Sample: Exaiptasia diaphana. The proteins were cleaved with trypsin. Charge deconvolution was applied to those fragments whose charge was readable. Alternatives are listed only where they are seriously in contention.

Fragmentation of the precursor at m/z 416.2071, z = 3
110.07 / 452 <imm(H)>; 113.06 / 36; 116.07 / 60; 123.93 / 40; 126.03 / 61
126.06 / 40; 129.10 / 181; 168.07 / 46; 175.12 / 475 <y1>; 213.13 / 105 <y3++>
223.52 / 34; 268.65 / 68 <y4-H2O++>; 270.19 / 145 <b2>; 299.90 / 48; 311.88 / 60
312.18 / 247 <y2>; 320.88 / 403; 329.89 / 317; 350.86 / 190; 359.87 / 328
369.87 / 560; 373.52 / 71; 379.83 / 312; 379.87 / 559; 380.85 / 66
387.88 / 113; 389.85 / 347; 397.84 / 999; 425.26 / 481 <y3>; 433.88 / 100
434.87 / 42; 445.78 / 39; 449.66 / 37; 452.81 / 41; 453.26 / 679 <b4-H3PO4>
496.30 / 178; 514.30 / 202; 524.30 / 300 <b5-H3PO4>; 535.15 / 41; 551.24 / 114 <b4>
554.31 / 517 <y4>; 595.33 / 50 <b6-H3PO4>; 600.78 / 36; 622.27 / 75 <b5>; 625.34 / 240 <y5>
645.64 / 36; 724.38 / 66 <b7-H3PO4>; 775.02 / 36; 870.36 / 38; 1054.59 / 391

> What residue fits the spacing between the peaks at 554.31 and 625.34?
Subtraction gives 71.03, which matches the residue mass of alanine (A) (71.04).

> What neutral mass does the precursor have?
It comes to 1245.599 Da, via (m/z − 1.00728) × 3.

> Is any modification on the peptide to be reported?
Yes, as follows: phosphorylation on S3.

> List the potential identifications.
RLS[Phospho]NAAEIHR 99%

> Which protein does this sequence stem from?
Spectrin beta chain (A0A913YCX2), residues 1909 to 1918.

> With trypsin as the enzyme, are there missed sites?
Count: 1. Location: after R1.

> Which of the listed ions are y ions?
y1, y2, y3, y4 and y5.

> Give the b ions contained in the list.
b2, b4 and b5.